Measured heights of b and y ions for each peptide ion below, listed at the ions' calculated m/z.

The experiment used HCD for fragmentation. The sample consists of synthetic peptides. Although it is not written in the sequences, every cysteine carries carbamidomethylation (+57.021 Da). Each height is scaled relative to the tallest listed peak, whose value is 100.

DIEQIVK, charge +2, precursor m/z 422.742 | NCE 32
147.113 27 y1
229.118 17 b2
246.181 36 y2
358.161 4 b3
359.265 19 y3
486.219 4 b4
487.324 14 y4
616.366 100 y5
729.451 2 y6

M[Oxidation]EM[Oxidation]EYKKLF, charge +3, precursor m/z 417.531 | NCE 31
166.086 100 y1
268.184 4 y4²⁺
277.085 11 b2
279.170 13 y2
349.715 45 y5²⁺
407.265 31 y3
424.121 5 b3
487.754 21 y7²⁺
535.360 29 y4
552.276 4 y8²⁺
698.424 8 y5
827.466 3 y6

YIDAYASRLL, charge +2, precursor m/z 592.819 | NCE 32
132.102 5 y1
245.186 8 y2
277.155 39 b2
392.182 63 b3
401.287 10 y3
463.219 6 b4
488.319 38 y4
559.356 100 y5

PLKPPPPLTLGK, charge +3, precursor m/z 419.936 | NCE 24
147.113 10 y1
204.134 7 y2
211.144 10 b2
218.650 7 b4²⁺
267.176 42 b5²⁺
314.705 3 y6²⁺
315.702 59 b6²⁺
317.218 4 y3
339.239 4 b3
363.231 6 y7²⁺
364.229 14 b7²⁺
411.758 3 y8²⁺
418.266 15 y4
436.292 10 b4
460.284 38 y9²⁺
471.295 5 b9²⁺
524.332 12 y10²⁺
531.350 18 y5
533.345 17 b5
556.347 3 b11²⁺
628.403 100 y6
630.397 5 b6
725.456 24 y7
822.508 3 y8
919.561 10 y9

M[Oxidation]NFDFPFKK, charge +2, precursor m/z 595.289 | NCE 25
147.113 52 y1
262.086 95 b2
275.208 22 y2
333.702 1 y5²⁺
409.154 49 b3
422.276 11 y3
464.750 9 y7²⁺
519.329 92 y4
521.771 8 y8²⁺
522.236 1 b8²⁺
524.181 74 b4
666.397 100 y5
671.249 33 b5
768.302 4 b6
781.424 82 y6
915.371 11 b7
928.493 87 y7
1042.536 24 y8
1043.466 5 b8

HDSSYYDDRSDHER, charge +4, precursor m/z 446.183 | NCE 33
175.119 30 y1
221.114 6 y3²⁺
253.093 44 b2
304.162 9 y2
305.474 21 y7³⁺
340.125 15 b3
400.194 18 y6²⁺
427.157 53 b4
441.220 31 y3
457.707 70 y7²⁺
515.221 96 y8²⁺
556.247 4 y4
590.221 21 b5
596.753 100 y9²⁺
643.279 5 y5
678.284 17 y10²⁺
721.800 7 y11²⁺
753.284 5 b6

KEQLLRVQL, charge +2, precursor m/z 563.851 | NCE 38
132.102 3 y1
258.145 8 b2
384.740 4 b6²⁺
386.203 5 b3
498.303 10 b8²⁺
499.287 4 b4
515.330 18 y4
628.414 37 y5
741.498 38 y6
768.473 7 b6
869.557 90 y7
998.599 100 y8

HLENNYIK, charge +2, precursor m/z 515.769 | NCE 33
147.113 86 y1
251.150 65 b2
260.197 31 y2
304.643 12 b5²⁺
380.193 14 b3
423.260 7 y3
494.236 18 b4
608.279 100 b5
651.346 11 y5
771.342 87 b6
780.389 51 y6
884.426 25 b7
893.473 42 y7

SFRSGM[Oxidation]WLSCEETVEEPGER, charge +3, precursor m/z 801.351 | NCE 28
175.119 7 y1
361.183 9 y3
458.236 68 y4
491.234 10 b8²⁺
535.262 8 b5
587.278 38 y5
682.298 22 b6
716.321 100 y6
794.332 11 b13²⁺
815.389 46 y7
868.377 31 b7
916.437 37 y8
981.461 43 b8
1045.480 28 y9
1068.493 22 b9
1174.522 14 y10
1334.553 13 y11
1421.585 24 y12

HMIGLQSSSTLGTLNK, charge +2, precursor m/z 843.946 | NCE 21
261.156 12 y2
269.107 100 b2
382.191 36 b3
439.212 9 b4
532.309 18 y5
552.296 24 b5
657.330 10 b13²⁺
680.355 17 b6
709.896 9 y14²⁺
775.416 38 y15²⁺
920.505 11 y9
1007.537 28 y10
1135.595 30 y11
1155.583 12 b11
1248.679 10 y12
1305.701 66 y13
1418.785 92 y14
1426.736 11 b14
1549.825 13 y15

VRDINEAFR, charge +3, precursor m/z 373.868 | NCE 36
161.597 2 y2²⁺
175.119 66 y1
186.106 4 b3²⁺
256.177 12 b2
322.187 100 y2
371.204 89 b3
393.224 43 y3
484.288 20 b4
510.765 1 y8²⁺
522.267 18 y4
598.331 30 b5
636.310 10 y5
727.373 4 b6

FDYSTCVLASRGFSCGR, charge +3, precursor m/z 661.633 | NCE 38
175.119 80 y1
232.140 14 y2
263.103 48 b2
420.201 18 y7²⁺
479.203 11 y4
499.235 19 y9²⁺
555.777 30 y10²⁺
683.293 29 y6
685.327 59 y12²⁺
735.851 44 y13²⁺
779.367 100 y14²⁺
839.394 34 y7
860.898 87 y15²⁺
918.412 38 y16²⁺
1110.547 11 y10
1209.616 32 y11